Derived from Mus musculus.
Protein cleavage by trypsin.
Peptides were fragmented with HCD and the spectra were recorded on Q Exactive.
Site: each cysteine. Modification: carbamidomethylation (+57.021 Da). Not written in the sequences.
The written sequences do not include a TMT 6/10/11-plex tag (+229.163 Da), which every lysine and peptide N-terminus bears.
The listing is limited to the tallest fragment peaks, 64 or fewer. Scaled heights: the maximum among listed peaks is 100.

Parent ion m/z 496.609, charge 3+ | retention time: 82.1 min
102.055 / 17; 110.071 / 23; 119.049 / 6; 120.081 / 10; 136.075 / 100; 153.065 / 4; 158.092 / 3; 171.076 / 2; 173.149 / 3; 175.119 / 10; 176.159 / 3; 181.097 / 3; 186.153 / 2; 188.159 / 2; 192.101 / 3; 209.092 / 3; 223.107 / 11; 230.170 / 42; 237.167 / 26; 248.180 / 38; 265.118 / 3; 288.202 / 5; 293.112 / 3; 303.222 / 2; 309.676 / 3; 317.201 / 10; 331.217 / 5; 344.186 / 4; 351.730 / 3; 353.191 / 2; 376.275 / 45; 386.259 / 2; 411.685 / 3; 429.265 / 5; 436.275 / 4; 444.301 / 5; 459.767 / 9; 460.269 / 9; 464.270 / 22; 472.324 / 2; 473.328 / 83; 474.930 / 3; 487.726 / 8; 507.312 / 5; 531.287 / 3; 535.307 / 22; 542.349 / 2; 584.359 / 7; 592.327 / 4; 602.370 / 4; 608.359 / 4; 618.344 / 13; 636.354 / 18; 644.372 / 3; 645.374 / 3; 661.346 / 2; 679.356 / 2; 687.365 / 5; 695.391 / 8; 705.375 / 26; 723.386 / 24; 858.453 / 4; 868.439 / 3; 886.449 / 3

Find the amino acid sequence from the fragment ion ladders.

Precursor: m/z 496.609; charge: 3+; neutral mass: 1486.805 Da.

y series, C-terminal residue first, counted from water plus a proton (19.018):
y1 376.275: +357.257 = K(+229.16)
y2 473.328: +97.053 = P
y3 602.370: +129.042 = E
Subtract the last y ion from the whole peptide (MH+): 885.44 = an unresolved gap

With a proton (1.007) as the starting point, the b ladder from the N-terminus reads:
b1 317.201: +316.194 = S with the terminal +229.16
b2 464.270: +147.069 = F
b3 535.307: +71.037 = A
b4 636.354: +101.047 = T
b5 723.386: +87.032 = S
b6 886.449: +163.063 = Y
From the last b ion to the whole peptide (MH+ - H2O): 583.35 = an unresolved gap

We match the spectrum to SFATSYEPK, calculated mass 1486.807 Da.

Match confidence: 99%
Assigned peaks:
- immonium Y, 136.08
- y2, 473.33
- y1, 376.28
- intact tag, 230.17
- b5-H2O, 705.38
- y2++, 237.17
- b5, 723.39
- b3, 535.31
- b2, 464.27
- b4, 636.35
- immonium E, 102.06
- b4-H2O, 618.34
- immonium F, 120.08
- b1, 317.20
- a5, 695.39
- y3-H2O, 584.36
- a3, 507.31
- a6, 858.45
- y3, 602.37
- a2, 436.28
- a4, 608.36
- int(YE), 293.11
- int(YE-CO), 265.12
- b6, 886.45
- b6-H2O, 868.44